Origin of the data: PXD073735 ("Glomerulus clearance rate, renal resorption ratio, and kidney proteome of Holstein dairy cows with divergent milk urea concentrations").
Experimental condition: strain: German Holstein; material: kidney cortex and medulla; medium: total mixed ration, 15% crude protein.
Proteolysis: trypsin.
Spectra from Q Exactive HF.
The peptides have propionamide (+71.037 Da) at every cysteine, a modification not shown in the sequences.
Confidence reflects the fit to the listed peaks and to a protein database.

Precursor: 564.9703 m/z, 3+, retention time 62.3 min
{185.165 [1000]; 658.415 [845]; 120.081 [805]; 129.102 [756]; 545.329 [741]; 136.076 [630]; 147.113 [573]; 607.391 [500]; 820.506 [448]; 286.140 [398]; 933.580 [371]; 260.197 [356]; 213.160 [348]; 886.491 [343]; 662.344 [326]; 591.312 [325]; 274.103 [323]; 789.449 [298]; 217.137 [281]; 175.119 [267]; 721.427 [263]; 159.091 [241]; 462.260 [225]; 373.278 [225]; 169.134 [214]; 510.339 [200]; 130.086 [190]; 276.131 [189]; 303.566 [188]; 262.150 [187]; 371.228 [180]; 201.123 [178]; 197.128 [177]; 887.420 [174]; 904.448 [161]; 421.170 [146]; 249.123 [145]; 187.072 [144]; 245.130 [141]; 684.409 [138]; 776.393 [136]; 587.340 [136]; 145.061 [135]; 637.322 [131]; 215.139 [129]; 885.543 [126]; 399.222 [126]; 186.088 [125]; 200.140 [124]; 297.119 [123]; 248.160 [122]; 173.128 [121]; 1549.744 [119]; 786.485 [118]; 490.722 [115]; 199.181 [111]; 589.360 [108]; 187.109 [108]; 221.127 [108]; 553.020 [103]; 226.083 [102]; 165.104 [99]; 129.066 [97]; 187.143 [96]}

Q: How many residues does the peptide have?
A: Number of residues: 15.

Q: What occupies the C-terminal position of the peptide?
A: Lysine, i.e. K.

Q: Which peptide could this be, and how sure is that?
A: KAYVEANQMLGDLIK, 99%

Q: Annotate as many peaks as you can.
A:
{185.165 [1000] n/a; 658.415 [845] y6; 120.081 [805] n/a; 129.102 [756] y1-H2O; 545.329 [741] y5; 136.076 [630] Y immonium; 147.113 [573] y1; 607.391 [500] n/a; 820.506 [448] n/a; 286.140 [398] int LGD; 933.580 [371] n/a; 260.197 [356] y2; 213.160 [348] n/a; 886.491 [343] n/a; 662.344 [326] b6; 591.312 [325] b5; 274.103 [323] n/a; 789.449 [298] y7; 217.137 [281] n/a; 175.119 [267] n/a; 721.427 [263] n/a; 159.091 [241] n/a; 462.260 [225] n/a; 373.278 [225] y3; 169.134 [214] n/a; 510.339 [200] n/a; 130.086 [190] y1-NH3; 276.131 [189] n/a; 303.566 [188] n/a; 262.150 [187] n/a; 371.228 [180] n/a; 201.123 [178] n/a; 197.128 [177] n/a; 887.420 [174] b8-NH3; 904.448 [161] b8; 421.170 [146] n/a; 249.123 [145] n/a; 187.072 [144] n/a; 245.130 [141] n/a; 684.409 [138] n/a; 776.393 [136] b7; 587.340 [136] n/a; 145.061 [135] n/a; 637.322 [131] n/a; 215.139 [129] n/a; 885.543 [126] n/a; 399.222 [126] int LGDL; 186.088 [125] n/a; 200.140 [124] b2; 297.119 [123] n/a; 248.160 [122] n/a; 173.128 [121] n/a; 1549.744 [119] n/a; 786.485 [118] n/a; 490.722 [115] n/a; 199.181 [111] n/a; 589.360 [108] n/a; 187.109 [108] n/a; 221.127 [108] n/a; 553.020 [103] n/a; 226.083 [102] n/a; 165.104 [99] n/a; 129.066 [97] n/a; 187.143 [96] y3(2+)}
Probably co-isolated: VLSGEFQIVNPHLLK (3+, m/z 565.33): b2 213.160, y4 510.339, y5 607.391, y7 820.506, y8 933.580